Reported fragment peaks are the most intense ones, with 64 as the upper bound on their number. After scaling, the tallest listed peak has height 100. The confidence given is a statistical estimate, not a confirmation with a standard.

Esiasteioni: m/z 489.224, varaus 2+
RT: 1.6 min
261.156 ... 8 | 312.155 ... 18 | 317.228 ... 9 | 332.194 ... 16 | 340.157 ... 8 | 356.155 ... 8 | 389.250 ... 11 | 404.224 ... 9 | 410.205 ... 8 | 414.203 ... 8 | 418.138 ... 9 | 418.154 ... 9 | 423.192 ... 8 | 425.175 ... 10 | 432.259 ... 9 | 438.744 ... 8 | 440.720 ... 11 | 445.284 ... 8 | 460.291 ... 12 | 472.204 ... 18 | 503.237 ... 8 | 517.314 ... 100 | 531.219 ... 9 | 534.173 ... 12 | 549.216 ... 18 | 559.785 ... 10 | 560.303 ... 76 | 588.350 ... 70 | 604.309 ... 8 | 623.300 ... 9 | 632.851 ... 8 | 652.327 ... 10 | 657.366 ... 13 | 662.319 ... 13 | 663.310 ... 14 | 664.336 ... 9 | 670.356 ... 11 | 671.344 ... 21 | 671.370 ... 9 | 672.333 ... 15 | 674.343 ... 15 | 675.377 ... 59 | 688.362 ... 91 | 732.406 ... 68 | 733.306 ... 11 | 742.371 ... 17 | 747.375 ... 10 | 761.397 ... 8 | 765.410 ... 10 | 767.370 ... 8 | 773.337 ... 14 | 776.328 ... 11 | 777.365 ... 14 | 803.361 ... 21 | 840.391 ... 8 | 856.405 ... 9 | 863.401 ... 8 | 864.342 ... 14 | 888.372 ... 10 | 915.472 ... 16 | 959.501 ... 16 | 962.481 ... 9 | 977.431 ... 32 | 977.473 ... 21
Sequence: DC[+71.0371]QDIANK
How sure: 99%
Intensity explained: 24% | Protein: Fibrinogen gamma chain (FGG, P02679) | Precursor neutral mass: 976.433 Da
Annotated peaks:
261.156 ... 8 (y2) | 312.155 ... 18 (none) | 317.228 ... 9 (none) | 332.194 ... 16 (y3) | 340.157 ... 8 (none) | 356.155 ... 8 (none) | 389.250 ... 11 (none) | 404.224 ... 9 (none) | 410.205 ... 8 (none) | 414.203 ... 8 (none) | 418.138 ... 9 (b3) | 418.154 ... 9 (none) | 423.192 ... 8 (y7-NH3 2+) | 425.175 ... 10 (none) | 432.259 ... 9 (none) | 438.744 ... 8 (none) | 440.720 ... 11 (none) | 445.284 ... 8 (y4) | 460.291 ... 12 (none) | 472.204 ... 18 (none) | 503.237 ... 8 (none) | 517.314 ... 100 (none) | 531.219 ... 9 (none) | 534.173 ... 12 (none) | 549.216 ... 18 (none) | 559.785 ... 10 (none) | 560.303 ... 76 (y5) | 588.350 ... 70 (none) | 604.309 ... 8 (none) | 623.300 ... 9 (none) | 632.851 ... 8 (none) | 652.327 ... 10 (none) | 657.366 ... 13 (none) | 662.319 ... 13 (none) | 663.310 ... 14 (none) | 664.336 ... 9 (none) | 670.356 ... 11 (y6-H2O) | 671.344 ... 21 (y6-NH3) | 671.370 ... 9 (none) | 672.333 ... 15 (none) | 674.343 ... 15 (none) | 675.377 ... 59 (none) | 688.362 ... 91 (y6) | 732.406 ... 68 (none) | 733.306 ... 11 (none) | 742.371 ... 17 (none) | 747.375 ... 10 (none) | 761.397 ... 8 (none) | 765.410 ... 10 (none) | 767.370 ... 8 (none) | 773.337 ... 14 (none) | 776.328 ... 11 (none) | 777.365 ... 14 (none) | 803.361 ... 21 (none) | 840.391 ... 8 (none) | 856.405 ... 9 (none) | 863.401 ... 8 (none) | 864.342 ... 14 (none) | 888.372 ... 10 (none) | 915.472 ... 16 (none) | 959.501 ... 16 (none) | 962.481 ... 9 (none) | 977.431 ... 32 (precursor) | 977.473 ... 21 (none)

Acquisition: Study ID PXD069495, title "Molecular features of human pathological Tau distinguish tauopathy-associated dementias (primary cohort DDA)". organism=Homo sapiens. Recorded for this sample: material: cerebral cortex; clinical group: Alzheimer disease; extract: sarkosyl-insoluble fraction. The proteins were cleaved with trypsin. Measurements were performed with timsTOF Pro as the instrument.